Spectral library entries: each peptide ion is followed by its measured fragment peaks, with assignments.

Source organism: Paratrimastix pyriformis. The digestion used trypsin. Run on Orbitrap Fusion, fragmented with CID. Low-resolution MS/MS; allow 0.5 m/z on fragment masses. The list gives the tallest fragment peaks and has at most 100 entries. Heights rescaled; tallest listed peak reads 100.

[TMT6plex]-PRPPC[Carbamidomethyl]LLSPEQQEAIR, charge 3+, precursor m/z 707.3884
230.22=14
359.35=20 y(3)
376.35=13
419.55=14
422.02=11
475.70=18
476.46=21
483.54=9
485.90=48 y(8)(2+)
499.22=22
505.38=13
508.30=10
518.51=12
522.28=9
529.27=10 y(9)(2+)
532.04=34
532.75=29
538.59=10
544.58=13
554.23=12
558.20=15
562.02=24
566.89=29
574.33=19
576.10=100 b(8)(2+)
577.09=10
581.86=13
588.40=9
600.13=12
629.25=10
630.40=11
636.47=9
647.05=15
659.58=26
662.11=18
663.20=11
671.20=11
672.34=14
673.38=29
675.55=44
677.05=40
678.72=14
681.56=11
683.40=10
686.09=15
686.99=12
689.41=46
690.31=10
691.37=15
696.20=43
697.50=11
698.62=70
701.58=44 p-H2O(3+)
727.08=13
742.33=9
743.51=10
744.35=34 y(6)
745.14=12
753.09=18 b(11)(2+)
755.44=10
759.14=11
775.34=11
790.60=11
803.13=10
807.78=15
811.24=9
817.40=31 b(12)(2+)
820.25=18
821.72=11
837.32=12 b(5)
857.40=10
868.01=15
873.54=19 y(7)
875.83=11
881.13=10
881.88=48 b(13)(2+)
892.40=23
901.69=36
902.51=17
916.55=10
917.34=34 b(14)(2+)
933.44=11 b(6)-NH3
937.58=23
946.24=39
950.28=13
951.46=12
965.13=10
970.48=71 y(8)
971.41=41 y(8) iso1
973.97=21
982.08=28
982.92=27
983.67=69
1057.50=29 y(9)
1058.45=16 y(9) iso1
1063.67=16 b(7)
1150.73=16 b(8)
1152.44=10
1170.55=11 y(10)
1257.67=10
Reliability: 0.99

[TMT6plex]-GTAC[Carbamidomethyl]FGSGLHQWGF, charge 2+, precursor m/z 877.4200
266.10=3
376.39=2
452.19=2
459.34=2
519.03=4
537.22=5 y(4)
586.06=2
595.25=8
608.39=4
609.17=23 b(10)(2+)
617.81=28
619.08=5
659.05=6
662.16=2
664.22=7
672.58=2
673.22=100 b(11)(2+)
674.15=18
682.37=3
730.36=2
735.70=2
743.95=6
744.66=3
748.36=2 b(5)-H2O
748.97=3
752.31=21
756.41=2
757.65=10
762.41=2
766.32=57 b(5)
774.63=3
777.51=3
781.76=5
785.12=9
786.05=5
786.97=3
789.28=2
790.17=2
794.75=34 b(13)(2+)
796.14=2
797.51=2
798.21=4
799.52=4
800.48=2
803.84=5
823.02=3
823.74=3
825.26=2
828.50=3
831.37=2
844.36=3 y(7)
845.34=4
846.09=3
849.37=2
854.19=15
854.97=3
857.59=5
858.94=4
860.12=5
861.48=5
862.45=2
865.57=4
866.53=2
867.43=2
868.50=35 p-H2O(2+)
869.35=4
901.09=3
909.17=2
910.26=5
912.16=2
931.21=4
933.27=2
944.77=4
949.38=4 b(8)-H2O
967.47=7 b(8)
970.56=4
971.89=2
984.90=4
988.44=2 y(9)
989.58=2
1021.67=2
1047.20=2
1052.54=6 a(9)
1062.67=2
1080.51=40 b(9)
1081.49=3 b(9) iso1
1092.71=2
1117.95=2
1129.60=3
1135.36=2
1189.64=2
1216.79=2
1217.64=24 b(10)
1245.29=2
1295.61=2 y(11)
1345.35=2
1345.99=3
1366.74=2
1598.80=2
1599.84=2
Reliability: 0.99

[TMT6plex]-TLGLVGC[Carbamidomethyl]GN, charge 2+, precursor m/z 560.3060
173.10=4 y(2)-NH3
190.11=12 y(2)
218.13=4
230.09=2
231.23=1
274.22=1
275.07=3
331.40=3
332.22=1
350.13=11 y(3)
357.19=3
372.08=2
376.34=2
385.76=4
389.19=6
390.19=3
394.24=4
406.43=1
407.16=75 y(4)
408.01=4 y(4) iso1
420.20=2
432.42=1
444.34=7 b(2)
448.80=11
451.35=2
459.00=1
465.73=10
473.29=4 a(3)
481.78=3
488.23=2
489.28=2
494.23=7
501.32=3 b(3)
506.12=38 y(5)
507.03=1 y(5) iso1
507.82=1
515.72=2
516.71=1
517.51=1
525.80=3
528.59=1
529.57=1
530.65=1
532.64=1
533.79=1
537.26=2
538.60=1
539.58=2
542.39=3
544.93=1
548.95=4
550.00=1
550.69=1
551.31=48 p-H2O(2+)
554.00=3
612.62=2
614.37=38 b(4)
615.31=2 b(4) iso1
619.23=3 y(6)
623.90=1
645.15=1
647.17=2
651.68=1
668.54=2
669.49=1
676.19=5 y(7)
677.32=1 y(7) iso1
694.70=2
695.43=1
712.66=4
713.45=100 b(5)
714.65=8
716.21=2
716.89=1
744.50=1
752.38=2
770.41=15 b(6)
789.33=2 y(8)
832.14=2
889.37=2
890.36=2
930.55=32 b(7)
931.82=2
945.59=1
964.48=1
987.52=11 b(8)
988.30=1
Reliability: 0.99

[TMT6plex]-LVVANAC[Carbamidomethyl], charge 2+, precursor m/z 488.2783
161.99=4 y(1)-NH3
179.06=47 y(1)
179.81=2
186.14=1
237.34=1
250.13=21 y(2)
343.27=2
347.06=5 y(3)-NH3
363.97=14 y(3)
376.36=2
396.75=1
399.26=22
400.13=2
407.81=4
418.09=13 y(4)-NH3
418.98=1 y(4)-NH3 iso1
425.20=1
433.80=1
435.31=9 y(4)
438.77=1
442.31=9 b(2)
456.80=2
466.22=3
468.20=1
470.55=3
473.26=3
479.48=100 p-H2O(2+)
480.82=5
482.26=3
494.83=1
517.12=3 y(5)-NH3
534.15=5 y(5)
541.35=29 b(3)
542.39=1 b(3) iso1
544.37=1
582.35=1
585.07=1
590.96=1
612.39=19 b(4)
613.65=5
617.34=1
648.30=1
726.41=35 b(5)
727.60=2 b(5) iso1
779.34=2
796.71=3
797.48=83 b(6)
798.84=5
Reliability: 0.99